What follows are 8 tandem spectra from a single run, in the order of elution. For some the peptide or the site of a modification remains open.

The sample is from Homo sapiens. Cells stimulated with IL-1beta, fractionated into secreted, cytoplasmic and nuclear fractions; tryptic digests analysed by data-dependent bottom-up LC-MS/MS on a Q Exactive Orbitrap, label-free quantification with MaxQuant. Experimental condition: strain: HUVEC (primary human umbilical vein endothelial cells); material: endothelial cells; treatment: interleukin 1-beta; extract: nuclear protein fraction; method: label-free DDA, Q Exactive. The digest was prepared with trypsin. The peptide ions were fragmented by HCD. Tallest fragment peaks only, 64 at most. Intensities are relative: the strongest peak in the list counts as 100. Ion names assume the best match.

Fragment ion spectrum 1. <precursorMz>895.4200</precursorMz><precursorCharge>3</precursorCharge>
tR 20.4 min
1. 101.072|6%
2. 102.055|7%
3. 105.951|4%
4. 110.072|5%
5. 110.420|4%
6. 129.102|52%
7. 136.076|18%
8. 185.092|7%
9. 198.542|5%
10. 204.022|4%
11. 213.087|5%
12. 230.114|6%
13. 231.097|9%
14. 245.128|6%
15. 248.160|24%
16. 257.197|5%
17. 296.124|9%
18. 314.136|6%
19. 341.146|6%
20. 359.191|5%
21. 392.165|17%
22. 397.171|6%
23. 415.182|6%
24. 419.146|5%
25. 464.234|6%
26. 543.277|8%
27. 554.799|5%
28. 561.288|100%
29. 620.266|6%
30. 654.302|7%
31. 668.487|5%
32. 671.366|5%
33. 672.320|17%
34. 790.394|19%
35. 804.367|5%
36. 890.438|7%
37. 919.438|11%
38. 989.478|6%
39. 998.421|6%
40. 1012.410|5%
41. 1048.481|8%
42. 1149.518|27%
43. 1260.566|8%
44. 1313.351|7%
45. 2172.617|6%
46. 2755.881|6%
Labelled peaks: y2 +TK 248.160, y4 +SE 464.234, y5 +P 561.288, y7 +TQ 790.394, y8 +E 919.438, y9 +E 1048.481, y10 +T 1149.518, b2 +KK 257.197, b2^2 129.102, y3-H2O 359.191, y5-H2O 543.277, y6-NH3 672.320, y11-NH3 1260.566, internal PS 185.092, internal TE-H2O 213.087, internal TQ 230.114, internal TE 231.097, internal PF 245.128, internal PSE-H2O 296.124, internal PSE 314.136, internal PFM[Oxidation] 392.165, internal PSET 415.182, imm Q 101.072, imm E 102.055
Suggested sequence: KKPFM[Oxidation]LDEEGDTQTEETQPSETK, 90%

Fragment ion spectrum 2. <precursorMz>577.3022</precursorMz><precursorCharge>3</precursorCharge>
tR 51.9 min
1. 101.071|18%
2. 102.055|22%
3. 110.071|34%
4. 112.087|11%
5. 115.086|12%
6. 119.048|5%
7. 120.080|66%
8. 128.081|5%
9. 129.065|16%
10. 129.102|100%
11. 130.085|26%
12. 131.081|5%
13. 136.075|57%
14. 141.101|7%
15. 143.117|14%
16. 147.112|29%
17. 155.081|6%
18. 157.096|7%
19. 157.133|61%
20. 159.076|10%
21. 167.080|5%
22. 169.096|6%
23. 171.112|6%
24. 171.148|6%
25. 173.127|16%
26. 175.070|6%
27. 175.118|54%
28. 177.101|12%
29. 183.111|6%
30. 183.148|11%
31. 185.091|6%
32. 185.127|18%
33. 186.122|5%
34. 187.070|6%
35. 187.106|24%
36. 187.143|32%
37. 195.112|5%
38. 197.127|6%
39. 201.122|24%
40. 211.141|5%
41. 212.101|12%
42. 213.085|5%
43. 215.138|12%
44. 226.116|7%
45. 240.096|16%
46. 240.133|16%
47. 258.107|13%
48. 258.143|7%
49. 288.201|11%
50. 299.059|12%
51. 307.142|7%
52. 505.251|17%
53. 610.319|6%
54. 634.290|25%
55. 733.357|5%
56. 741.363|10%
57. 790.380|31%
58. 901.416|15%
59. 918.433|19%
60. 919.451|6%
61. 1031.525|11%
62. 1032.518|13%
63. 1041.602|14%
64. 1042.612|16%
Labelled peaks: y1 +R 175.118, y2 +L 288.201, y4 +C[Carbamidomethyl]G 505.251, y5 +E 634.290, y6 +V 733.357, y7 +G 790.380, y8 +Q 918.433, y9 +L 1031.525, b2 +AL 185.127, y8-NH3 901.416, a2 157.133, imm Q 101.071, imm E 102.055, imm R-NH3 112.087
Suggested sequence: ALEQEKLQGVEC[Carbamidomethyl]GLR, 99%

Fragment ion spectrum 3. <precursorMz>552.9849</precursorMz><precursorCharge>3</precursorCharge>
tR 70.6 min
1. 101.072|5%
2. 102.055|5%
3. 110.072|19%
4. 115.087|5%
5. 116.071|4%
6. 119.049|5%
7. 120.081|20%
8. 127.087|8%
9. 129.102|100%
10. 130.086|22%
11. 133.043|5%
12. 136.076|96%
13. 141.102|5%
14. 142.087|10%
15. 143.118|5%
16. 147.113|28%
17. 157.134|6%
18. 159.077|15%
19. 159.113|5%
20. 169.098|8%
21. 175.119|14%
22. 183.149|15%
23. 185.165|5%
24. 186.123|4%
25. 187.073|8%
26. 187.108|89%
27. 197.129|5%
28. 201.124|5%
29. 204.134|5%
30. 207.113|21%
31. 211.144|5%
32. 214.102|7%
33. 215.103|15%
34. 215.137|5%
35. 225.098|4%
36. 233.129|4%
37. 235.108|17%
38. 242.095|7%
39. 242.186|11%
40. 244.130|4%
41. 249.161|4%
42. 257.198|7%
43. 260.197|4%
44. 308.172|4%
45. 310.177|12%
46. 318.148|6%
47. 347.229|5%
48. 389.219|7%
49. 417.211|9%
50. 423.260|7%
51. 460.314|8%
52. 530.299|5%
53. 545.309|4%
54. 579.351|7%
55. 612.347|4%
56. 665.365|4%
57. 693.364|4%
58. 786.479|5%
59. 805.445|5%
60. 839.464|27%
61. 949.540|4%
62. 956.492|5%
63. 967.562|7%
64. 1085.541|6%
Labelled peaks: y1 +K 147.113, y2 +Y 310.177, y3 +L 423.260, y5 +GV 579.351, y7 +PY 839.464, y8 +K 967.562, b2 +DV 215.103, y1-H2O 129.102, y1-NH3 130.086, a2 187.108, internal KPY 389.219, internal PYGV 417.211, internal PYGVL 530.299, internal PYGVLY 693.364, imm Y 136.076
Suggested sequence: DVYALKKPYGVLYK, 99%

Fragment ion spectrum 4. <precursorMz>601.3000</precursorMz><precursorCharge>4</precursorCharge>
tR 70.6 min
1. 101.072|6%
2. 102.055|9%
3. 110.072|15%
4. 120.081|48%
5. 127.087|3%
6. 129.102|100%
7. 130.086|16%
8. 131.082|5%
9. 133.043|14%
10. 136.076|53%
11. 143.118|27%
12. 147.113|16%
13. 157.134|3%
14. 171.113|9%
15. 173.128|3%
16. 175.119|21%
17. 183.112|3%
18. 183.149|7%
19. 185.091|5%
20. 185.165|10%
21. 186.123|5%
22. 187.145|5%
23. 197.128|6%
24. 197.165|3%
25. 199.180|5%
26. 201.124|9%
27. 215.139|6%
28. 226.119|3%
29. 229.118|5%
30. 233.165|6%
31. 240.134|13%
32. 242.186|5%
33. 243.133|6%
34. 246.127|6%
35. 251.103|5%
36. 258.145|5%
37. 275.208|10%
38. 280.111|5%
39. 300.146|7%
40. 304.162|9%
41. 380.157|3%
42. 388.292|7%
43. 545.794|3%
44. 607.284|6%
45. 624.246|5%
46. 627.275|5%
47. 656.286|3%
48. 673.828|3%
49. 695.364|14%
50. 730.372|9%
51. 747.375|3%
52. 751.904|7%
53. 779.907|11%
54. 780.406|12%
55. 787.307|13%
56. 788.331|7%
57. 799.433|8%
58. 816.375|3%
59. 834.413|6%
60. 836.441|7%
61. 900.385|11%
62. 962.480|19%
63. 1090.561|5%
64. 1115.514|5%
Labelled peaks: y1 +K 147.113, y2 +K 275.208, y3 +I 388.292, y6 +DED 747.375, y7 +S 834.413, y9 +GA 962.480, y10 +K 1090.561, y10^2 545.794, y13^2 +GIE 695.364, y14^2 +L 751.904, b2 +GK 186.123, b5 +DYY 627.275, b6 +C[Carbamidomethyl] 787.307, b7 +I 900.385, y1-H2O 129.102, y1-NH3 130.086, y6-NH3 730.372, y15-H2O^2 799.433, imm E 102.055, imm C(cam) 133.043, imm Y 136.076
Suggested sequence: GKDYYC[Carbamidomethyl]ILGIEKGASDEDIKK, 90%

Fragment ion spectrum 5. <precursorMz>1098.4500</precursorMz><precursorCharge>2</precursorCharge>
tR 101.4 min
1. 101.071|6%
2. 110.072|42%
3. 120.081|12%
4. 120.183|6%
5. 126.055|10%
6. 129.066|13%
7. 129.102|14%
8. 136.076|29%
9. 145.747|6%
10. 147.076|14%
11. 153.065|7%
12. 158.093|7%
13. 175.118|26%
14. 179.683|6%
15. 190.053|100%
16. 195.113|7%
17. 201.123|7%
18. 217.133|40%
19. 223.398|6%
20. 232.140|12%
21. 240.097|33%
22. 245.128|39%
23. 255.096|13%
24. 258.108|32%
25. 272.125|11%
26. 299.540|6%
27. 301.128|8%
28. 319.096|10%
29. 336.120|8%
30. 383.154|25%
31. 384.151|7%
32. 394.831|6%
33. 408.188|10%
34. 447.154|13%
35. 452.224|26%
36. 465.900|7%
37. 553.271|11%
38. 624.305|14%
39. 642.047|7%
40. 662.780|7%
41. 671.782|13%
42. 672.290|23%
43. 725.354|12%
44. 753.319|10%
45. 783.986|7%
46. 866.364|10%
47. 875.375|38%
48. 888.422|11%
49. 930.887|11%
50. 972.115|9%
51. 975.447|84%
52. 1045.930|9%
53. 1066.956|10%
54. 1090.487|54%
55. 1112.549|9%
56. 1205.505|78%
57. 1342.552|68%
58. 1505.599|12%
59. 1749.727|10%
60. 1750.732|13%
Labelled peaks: y1 +R 175.118, y2 +G 232.140, y4 +GY 452.224, y5 +T 553.271, y6 +A 624.305, y7 +T 725.354, y8 +Y 888.422, y9 +S 975.447, y10 +D 1090.487, y11 +D 1205.505, y12 +H 1342.552, y12^2 671.782, y13^2 +Y 753.319, y15 +PF 1749.727, y15^2 875.375, b1 +[Acetyl]-M[Oxidation] 190.053, b2 +E 319.096, b3 +Q 447.154, y1-NH3 158.093, y12-H2O^2 662.780, y15-H2O^2 866.364, y16-NH3^2 930.887, b2-CH4SO 255.096, b3-CH4SO 383.154, internal PF-CO 217.133, internal EQ-H2O 240.097, internal PF 245.128, internal EQ 258.108, internal YH 301.128, internal PFY 408.188, imm Q 101.071, imm H 110.072, imm F 120.081, imm Y 136.076, y15 M+1 1750.732
Suggested sequence: [Acetyl]-M[Oxidation]EQPFYHDDSYTATGYGR, 99%

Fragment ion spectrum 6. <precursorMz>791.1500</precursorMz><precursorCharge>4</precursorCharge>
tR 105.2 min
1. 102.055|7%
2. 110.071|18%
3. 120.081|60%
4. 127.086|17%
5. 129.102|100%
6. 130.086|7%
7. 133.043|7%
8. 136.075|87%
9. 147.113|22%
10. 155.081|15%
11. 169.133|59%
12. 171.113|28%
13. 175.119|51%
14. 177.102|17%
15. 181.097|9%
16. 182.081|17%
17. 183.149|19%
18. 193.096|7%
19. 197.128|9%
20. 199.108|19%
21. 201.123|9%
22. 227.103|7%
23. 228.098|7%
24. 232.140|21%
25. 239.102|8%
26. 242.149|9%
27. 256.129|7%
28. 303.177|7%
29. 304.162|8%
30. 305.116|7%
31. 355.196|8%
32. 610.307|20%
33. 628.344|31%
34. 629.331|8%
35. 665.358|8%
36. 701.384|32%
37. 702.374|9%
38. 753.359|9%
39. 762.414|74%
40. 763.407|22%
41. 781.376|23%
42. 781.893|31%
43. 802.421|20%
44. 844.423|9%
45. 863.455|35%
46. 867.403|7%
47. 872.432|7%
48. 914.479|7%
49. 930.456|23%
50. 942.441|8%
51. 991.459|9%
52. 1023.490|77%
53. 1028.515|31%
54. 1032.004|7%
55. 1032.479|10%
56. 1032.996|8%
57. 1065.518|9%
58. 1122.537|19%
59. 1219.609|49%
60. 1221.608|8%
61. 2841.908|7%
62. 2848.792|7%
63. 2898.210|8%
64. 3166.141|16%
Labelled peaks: y1 +R 175.119, y2 +E 304.162, y5 +TFL 665.358, y6 +P 762.414, y7 +T 863.455, y8 +C[Carbamidomethyl] 1023.490, y10 +PV 1219.609, y10^2 610.307, y25^3 930.456, b7 701.384, b8 +T 802.421, b10 +PE 1028.515, b12^2 +KT 629.331, b17^2 872.432, y20-H2O^2 1122.537, y22-H2O^2 1221.608, b4-NH3 355.196, internal GP-CO 127.086, internal GP 155.081, internal PV-CO 169.133, internal TP-CO 171.113, internal TP-H2O 181.097, internal PV 197.128, internal TP 199.108, internal TV 201.123, internal PE 227.103, internal GPT 256.129, imm E 102.055, imm F 120.081, imm C(cam) 133.043
Suggested sequence: KVSGTLDTPEKTVDSQGPTPVC[Carbamidomethyl]TPTFLER via the M+1 peak, 75% / KVSGTLDTPEKTVDSQ[Deamidated]GPTPVC[Carbamidomethyl]TPTFLER, 15%
The extra dalton could be deamidation or an isotope peak.

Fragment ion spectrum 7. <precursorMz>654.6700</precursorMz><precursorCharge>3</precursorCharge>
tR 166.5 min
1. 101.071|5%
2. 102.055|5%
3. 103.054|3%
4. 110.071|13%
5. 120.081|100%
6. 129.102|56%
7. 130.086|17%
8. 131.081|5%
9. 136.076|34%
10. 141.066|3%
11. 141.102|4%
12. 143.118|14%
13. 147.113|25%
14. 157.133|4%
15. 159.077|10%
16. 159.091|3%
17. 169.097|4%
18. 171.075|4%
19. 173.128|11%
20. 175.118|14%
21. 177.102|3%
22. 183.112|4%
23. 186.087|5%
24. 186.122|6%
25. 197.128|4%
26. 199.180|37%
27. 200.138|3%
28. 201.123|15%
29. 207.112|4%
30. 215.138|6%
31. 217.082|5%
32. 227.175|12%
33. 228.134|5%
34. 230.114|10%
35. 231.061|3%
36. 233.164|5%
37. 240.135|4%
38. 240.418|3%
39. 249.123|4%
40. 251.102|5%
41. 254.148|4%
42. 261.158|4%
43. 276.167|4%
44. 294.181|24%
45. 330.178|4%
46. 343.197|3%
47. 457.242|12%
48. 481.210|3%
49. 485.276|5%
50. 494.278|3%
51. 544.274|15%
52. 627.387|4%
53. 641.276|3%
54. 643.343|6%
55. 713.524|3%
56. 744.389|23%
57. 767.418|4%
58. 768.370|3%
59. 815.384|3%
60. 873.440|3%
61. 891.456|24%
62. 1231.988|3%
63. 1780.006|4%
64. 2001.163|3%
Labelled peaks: y1 +K 147.113, y2 +F 294.181, y3 +Y 457.242, y4 +S 544.274, y5 +V 643.343, y6 +T 744.389, y7 +F 891.456, b2 +II 227.175, y1-H2O 129.102, y1-NH3 130.086, y2-H2O 276.167, y7-H2O 873.440, a2 199.180, internal SA-CO 131.081, internal SA-H2O 141.066, internal SA 159.077, internal IS-CO 173.128, internal IS-H2O 183.112, internal AN 186.087, internal IS 201.123, internal SE 217.082, internal SAA 230.114, internal FT 249.123, internal SY 251.102, internal ISAA 343.197, imm E 102.055, imm F 120.081, imm Y 136.076
Suggested sequence: IISAASEGGANVFTVSYFK via the M+1 peak, 50% / IISAASEGGAN[Deamidated]VFTVSYFK, 40%
The extra dalton could be deamidation or an isotope peak.

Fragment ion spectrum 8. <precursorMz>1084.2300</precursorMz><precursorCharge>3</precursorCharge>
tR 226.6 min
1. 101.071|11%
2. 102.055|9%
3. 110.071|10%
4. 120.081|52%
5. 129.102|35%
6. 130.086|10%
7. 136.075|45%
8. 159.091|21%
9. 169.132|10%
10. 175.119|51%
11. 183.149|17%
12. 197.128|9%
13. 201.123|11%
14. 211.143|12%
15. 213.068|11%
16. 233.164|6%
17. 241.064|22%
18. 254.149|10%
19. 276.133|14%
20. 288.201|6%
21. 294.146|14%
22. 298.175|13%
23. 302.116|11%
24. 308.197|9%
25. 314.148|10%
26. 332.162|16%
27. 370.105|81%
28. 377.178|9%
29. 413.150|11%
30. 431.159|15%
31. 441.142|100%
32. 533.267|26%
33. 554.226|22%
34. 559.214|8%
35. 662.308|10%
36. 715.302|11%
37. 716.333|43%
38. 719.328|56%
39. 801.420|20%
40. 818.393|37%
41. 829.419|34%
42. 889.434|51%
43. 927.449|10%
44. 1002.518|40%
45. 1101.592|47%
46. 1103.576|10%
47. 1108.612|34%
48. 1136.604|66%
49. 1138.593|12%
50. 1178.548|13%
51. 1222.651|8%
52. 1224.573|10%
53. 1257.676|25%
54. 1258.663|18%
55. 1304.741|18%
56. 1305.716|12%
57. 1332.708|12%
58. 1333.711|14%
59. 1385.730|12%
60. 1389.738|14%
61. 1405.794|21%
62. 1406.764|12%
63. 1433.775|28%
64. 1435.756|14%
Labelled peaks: y1 +R 175.119, y3 +SD 377.178, y5 +GV 533.267, y6 +E 662.308, y7 +G 719.328, y8 +V 818.393, y9 +A 889.434, y10 +I 1002.518, y11 +V 1101.592, y13 +GV 1257.676, y15 +GA 1385.730, b6-H2O 716.333, b7-H2O 829.419, b8-NH3 927.449, b10-H2O 1136.604, b12-NH3 1333.711, b13-H2O 1433.775, a1 102.055, internal PV-CO 169.132, internal LP-CO 183.149, internal PV 197.128, internal VT 201.123, internal LP 211.143, internal PVT 298.175, internal LPP 308.197, imm Y 136.075
Suggested sequence: Q[Deamidated]GLYDRLPPLPVTPGMEGAGVVIAVGEGVSDR, 80% / QGLYDRLPPLPVTPGMEGAGVVIAVGEGVSDR via the M+1 peak, 5%
The extra dalton could be deamidation or an isotope peak.